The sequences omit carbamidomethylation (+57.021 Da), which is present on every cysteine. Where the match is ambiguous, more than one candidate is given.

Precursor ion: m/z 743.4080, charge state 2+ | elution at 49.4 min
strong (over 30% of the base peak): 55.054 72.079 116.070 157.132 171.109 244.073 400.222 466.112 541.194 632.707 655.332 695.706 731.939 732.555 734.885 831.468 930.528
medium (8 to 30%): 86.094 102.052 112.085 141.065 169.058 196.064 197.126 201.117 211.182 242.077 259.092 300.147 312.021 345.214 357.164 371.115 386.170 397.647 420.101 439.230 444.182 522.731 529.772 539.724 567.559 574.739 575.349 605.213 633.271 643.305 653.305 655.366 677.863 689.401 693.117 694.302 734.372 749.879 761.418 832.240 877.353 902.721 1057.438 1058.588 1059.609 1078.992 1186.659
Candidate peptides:
  IGEGAQVAANSLVTR: 0.90
Modifications: none
Elemental formula: C62H108N20O22
Calculated monoisotopic mass: 1484.7947 Da
Taxon: Haloferax mediterranei
Precursor neutral mass: 1484.801 Da
Fragment ions: 72.079 [immonium V]; 86.094 [immonium L/I]; 112.085 [immonium R-NH3]; 575.349 [y5]; 655.332 [b7]; 677.863 [y14-H2O²⁺]; 689.401 [y6]; 734.885 [precursor-NH3²⁺]; 831.468 [y8]; 930.528 [y9]; 1058.588 [y10]; 1186.659 [y12]

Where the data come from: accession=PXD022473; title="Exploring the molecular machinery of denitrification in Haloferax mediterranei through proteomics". The origin of the sample is Haloferax mediterranei ATCC 33500. Sample details: strain: R-4 (ATCC 33500); material: membrane fraction (detergent micelles); genotype: wild type; treatment: anaerobic with 50 mM nitrate (denitrifying); time: 6 days anaerobic incubation; medium: 20% salt water with 0.5% yeast extract; extract: Triton X-100 solubilised membrane proteins; method: reversed-phase peptide LC, positive ESI QTOF, Auto MS/MS. Enzymatic digestion was performed using trypsin. Fragmentation: CID.